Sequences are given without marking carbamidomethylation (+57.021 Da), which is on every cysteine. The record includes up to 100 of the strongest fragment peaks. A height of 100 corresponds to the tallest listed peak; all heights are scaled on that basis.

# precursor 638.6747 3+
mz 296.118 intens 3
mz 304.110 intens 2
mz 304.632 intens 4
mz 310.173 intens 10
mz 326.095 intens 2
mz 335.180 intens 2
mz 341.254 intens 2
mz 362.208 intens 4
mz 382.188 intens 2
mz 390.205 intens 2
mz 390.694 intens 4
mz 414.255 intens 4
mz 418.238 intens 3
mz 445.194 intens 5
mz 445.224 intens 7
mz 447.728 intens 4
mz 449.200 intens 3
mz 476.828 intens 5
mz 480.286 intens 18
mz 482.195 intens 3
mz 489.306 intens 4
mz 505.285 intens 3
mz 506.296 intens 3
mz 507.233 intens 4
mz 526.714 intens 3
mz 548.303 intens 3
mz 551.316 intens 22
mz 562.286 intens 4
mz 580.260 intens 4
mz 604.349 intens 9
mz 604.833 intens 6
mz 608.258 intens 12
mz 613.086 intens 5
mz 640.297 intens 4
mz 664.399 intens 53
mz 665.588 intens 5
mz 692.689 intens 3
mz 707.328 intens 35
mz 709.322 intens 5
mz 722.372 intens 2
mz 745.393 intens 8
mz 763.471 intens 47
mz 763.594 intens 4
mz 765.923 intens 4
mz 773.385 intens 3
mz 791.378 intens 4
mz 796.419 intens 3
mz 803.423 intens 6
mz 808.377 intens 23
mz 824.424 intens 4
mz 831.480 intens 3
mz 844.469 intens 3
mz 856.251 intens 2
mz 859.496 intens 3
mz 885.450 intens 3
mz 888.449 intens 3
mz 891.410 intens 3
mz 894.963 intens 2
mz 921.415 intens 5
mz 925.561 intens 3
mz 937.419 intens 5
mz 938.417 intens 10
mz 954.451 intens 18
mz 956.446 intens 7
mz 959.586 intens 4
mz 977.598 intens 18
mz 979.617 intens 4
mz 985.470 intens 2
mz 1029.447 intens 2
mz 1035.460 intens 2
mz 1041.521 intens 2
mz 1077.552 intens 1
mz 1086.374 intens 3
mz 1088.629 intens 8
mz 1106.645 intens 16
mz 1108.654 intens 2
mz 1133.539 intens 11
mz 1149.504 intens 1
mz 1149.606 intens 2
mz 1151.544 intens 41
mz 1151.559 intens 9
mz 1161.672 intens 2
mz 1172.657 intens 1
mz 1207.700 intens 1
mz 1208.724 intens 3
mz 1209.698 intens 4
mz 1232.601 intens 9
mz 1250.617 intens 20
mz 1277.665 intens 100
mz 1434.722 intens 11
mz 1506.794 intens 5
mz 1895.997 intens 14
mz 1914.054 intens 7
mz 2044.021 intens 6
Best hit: RCQYVTEK[hydroxyisobutyryl]VLAAVYK, strong, 90%
Modified residues: hydroxyisobutyrylation on K8
Chemical formula: C86H140N22O25S
Calculated mass: 1913.0081 Da
Error: -3.0 ppm
Matched intensity: 46%
Neutral mass: 1913.002 Da
Residues the ladder does not order: R1-Q3, A12-V13, Y14-K15
Annotation: 296.118 b4-NH3++, 304.632 b4++, 310.173 y2, 445.194 b3, 480.286 y4, 489.306 y8++, 551.316 y5, 604.349 y10++, 608.258 b4, 664.399 y6, 707.328 b5, 763.471 y7, 808.377 b6, 937.419 b7, 977.598 y8, 1088.629 y9-H2O, 1106.645 y9, 1133.539 b8-H2O, 1151.559 b8, 1207.700 y10, 1232.601 b9-H2O, 1250.617 b9, 1434.722 b11

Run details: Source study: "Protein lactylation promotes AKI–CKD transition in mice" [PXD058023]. The material is from Mus musculus. Conditions of this sample: material: kidney. The proteins underwent trypsin digestion. Run on timsTOF Pro. Charge deconvolution was applied to those fragments whose charge was readable.